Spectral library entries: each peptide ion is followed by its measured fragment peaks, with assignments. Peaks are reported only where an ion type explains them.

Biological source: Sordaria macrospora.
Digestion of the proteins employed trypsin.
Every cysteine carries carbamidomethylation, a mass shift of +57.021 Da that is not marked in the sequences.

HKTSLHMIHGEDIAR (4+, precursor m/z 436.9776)
158.092	105	y1-NH3
175.119	449	y1
219.112	175	b4-NH3^2
246.155	318	y2
266.161	135	b2
359.240	549	y3
362.527	250	b9^3
382.191	244	int. LHM
393.530	169	y10^3
399.199	488	y7^2
418.215	313	b7^2
474.268	823	y4
474.756	214	b8^2
521.261	164	y9^2
581.274	123	y10-NH3^2
603.310	250	y5
660.332	999	y6
704.382	573	b6
797.388	375	y7
910.480	316	y8
1178.567	270	y10
1386.658	415	b12
Probability: 0.99